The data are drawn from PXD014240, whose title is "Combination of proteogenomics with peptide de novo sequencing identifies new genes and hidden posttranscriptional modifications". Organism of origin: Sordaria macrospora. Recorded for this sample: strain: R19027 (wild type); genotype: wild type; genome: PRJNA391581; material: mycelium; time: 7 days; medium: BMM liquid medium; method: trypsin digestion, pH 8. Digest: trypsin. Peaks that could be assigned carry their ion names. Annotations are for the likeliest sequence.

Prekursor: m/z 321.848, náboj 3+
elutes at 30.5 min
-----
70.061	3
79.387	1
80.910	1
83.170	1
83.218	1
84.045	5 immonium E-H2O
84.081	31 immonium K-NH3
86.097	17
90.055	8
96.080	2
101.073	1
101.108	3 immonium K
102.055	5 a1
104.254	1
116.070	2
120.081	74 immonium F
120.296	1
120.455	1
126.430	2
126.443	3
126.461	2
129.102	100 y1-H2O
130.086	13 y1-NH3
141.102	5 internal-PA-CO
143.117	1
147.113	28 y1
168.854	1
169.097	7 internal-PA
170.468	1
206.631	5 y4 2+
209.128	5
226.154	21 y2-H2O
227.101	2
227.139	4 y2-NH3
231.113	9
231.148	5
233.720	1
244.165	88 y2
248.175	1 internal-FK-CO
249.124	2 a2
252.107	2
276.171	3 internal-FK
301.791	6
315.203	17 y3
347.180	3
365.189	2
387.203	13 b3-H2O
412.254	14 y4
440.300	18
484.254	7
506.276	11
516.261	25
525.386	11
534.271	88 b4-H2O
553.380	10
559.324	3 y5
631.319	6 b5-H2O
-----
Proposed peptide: EFKFPAPK [confident, 99%]
Elemental formula: C48H70N10O11
Explained intensity: 76%
Organism: Sordaria macrospora
Residues the ladder does not order: E1-K3